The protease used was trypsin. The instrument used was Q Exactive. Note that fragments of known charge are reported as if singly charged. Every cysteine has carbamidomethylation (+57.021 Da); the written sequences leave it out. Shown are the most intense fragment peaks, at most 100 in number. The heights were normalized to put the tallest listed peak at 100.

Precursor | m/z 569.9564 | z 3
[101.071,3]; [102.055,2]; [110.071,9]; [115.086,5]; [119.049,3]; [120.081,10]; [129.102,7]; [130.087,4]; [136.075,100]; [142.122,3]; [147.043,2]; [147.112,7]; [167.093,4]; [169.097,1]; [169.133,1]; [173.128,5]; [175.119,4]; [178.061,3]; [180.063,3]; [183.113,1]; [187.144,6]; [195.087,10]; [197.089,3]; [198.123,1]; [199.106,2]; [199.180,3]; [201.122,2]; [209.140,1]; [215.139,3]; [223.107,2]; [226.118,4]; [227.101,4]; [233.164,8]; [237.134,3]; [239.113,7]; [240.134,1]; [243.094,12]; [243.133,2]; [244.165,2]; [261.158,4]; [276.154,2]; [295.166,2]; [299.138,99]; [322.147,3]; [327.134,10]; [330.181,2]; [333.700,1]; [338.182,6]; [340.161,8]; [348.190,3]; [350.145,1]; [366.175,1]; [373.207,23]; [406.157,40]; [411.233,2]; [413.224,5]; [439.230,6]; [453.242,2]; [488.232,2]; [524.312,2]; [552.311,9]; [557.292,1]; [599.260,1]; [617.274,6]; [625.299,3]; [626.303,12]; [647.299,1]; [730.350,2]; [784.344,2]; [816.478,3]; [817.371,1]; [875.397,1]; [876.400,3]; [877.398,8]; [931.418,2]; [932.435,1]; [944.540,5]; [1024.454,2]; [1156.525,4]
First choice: ITTHVPQGGSIEDPEK [90%]
Modified residues: none; Chemical formula: C73H118N20O27; Monoisotopic mass: 1706.8475 Da; Mass error: -0.1 ppm; Matched intensity: 17%; Bonds covered: 10 of 15; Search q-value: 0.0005; Measured neutral mass: 1706.847 Da; Residues the ladder does not order: I1-T2, T3-H4, P6-Q7, G8-S10
Labelled peaks: {"147.112": "y1", "276.154": "y2", "373.207": "y3", "488.232": "y4", "617.274": "y5", "730.350": "y6", "931.418": "y9", "1156.525": "y11", "215.139": "b2", "453.242": "b4", "552.311": "b5", "129.102": "y1-H2O", "130.087": "y1-NH3", "599.260": "y5-H2O", "187.144": "a2", "101.071": "immonium Q", "102.055": "immonium E", "110.071": "immonium H"}